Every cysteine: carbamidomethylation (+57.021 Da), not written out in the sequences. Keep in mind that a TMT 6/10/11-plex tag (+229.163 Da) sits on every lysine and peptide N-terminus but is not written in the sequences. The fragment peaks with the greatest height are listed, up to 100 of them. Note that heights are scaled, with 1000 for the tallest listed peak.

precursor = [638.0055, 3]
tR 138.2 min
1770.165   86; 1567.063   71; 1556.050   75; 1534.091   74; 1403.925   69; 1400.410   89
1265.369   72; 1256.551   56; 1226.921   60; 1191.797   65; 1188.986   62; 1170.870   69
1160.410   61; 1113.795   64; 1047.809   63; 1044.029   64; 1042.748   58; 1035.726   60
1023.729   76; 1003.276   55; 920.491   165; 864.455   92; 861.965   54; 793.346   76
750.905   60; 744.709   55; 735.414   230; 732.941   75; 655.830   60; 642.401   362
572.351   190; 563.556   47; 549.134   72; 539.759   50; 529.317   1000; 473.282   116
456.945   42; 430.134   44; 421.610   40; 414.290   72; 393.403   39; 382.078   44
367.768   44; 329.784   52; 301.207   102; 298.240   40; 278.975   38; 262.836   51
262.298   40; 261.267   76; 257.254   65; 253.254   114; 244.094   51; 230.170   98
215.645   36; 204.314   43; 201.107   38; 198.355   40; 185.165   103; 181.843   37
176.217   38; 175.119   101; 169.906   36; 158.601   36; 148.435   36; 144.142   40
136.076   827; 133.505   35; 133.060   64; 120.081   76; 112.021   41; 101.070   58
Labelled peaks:
* 175.119 = y(1)
* 473.282 = y(4)
* 572.351 = y(5)
* 735.414 = y(6)
* 864.455 = y(7)
* 301.207 = b(1)
* 414.290 = b(2)
* 529.317 = b(3)
* 642.401 = b(4)
* 920.491 = b(6)
* 244.094 = DQ internal
* 101.070 = imm. Q
* 136.076 = imm. Y
* 230.170 = whole tag
Rank 1: AIDLYDQEYVINAR
Reliability: 99%
Could also be: none close
Modified residues: only the fixed ones | Explained intensity: 51% | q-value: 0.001 | Taxon: Mytilus galloprovincialis | Measured neutral mass: 1910.995 Da | Residues whose order the peaks leave open: Y5-D6, I11-A13

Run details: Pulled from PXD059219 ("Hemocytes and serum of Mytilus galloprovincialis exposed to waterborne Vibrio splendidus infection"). The sample comes from Mytilus galloprovincialis. Experimental condition: run type: fraction series; material: hemocytes; tmt mix: 5 control and 5 Vibrio splendidus infected pools; fraction: high pH fraction 3. For digestion, trypsin was used. Note that the instrument was LTQ Orbitrap Elite.